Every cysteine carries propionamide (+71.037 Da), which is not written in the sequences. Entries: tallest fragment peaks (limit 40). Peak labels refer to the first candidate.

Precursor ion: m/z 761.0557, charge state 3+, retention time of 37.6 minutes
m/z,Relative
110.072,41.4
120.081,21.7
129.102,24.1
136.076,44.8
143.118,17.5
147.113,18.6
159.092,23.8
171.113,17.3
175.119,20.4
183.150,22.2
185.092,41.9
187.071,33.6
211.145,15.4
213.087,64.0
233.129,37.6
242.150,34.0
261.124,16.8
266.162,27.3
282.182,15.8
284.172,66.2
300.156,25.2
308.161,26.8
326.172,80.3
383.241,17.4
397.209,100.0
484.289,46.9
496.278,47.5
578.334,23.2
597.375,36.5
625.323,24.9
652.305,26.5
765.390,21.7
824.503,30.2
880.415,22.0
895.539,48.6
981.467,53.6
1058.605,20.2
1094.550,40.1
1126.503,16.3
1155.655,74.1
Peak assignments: y1 +K = 147.113, y2 +H = 284.172, y3 +V = 383.241, y4 +T = 484.289, y5 +I = 597.375, y7 +NI = 824.503, y8 +A = 895.539, y9 +Y = 1058.605, y10 +P = 1155.655, y10(2+) = 578.334, b2 +DP = 213.087, b3 +I = 326.172, b4 +A = 397.209, b5 +V = 496.278, b6 +E = 625.323, b11 = 1126.503, y1-H2O = 129.102, y2-H2O = 266.162, b3-H2O = 308.161, b9-H2O = 880.415, a2 = 185.092, internal AV-CO = 143.118, internal AV = 171.113, internal PI-CO = 183.150, internal GE = 187.071, internal PI = 211.145, internal PY-CO = 233.129, internal PY = 261.124, internal PIA = 282.182, internal AVE = 300.156, immonium H = 110.072, immonium Y = 136.076
Sequence: DPIAVESGENNPYANIITVHK [very high, 99%]
Elemental formula: C100H157N27O34
Precursor error: +2.9 ppm
Intensity explained: 83%
Observed mass: 2280.145 Da

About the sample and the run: The protein sample was treated with trypsin for digestion. Instrument used: Q Exactive.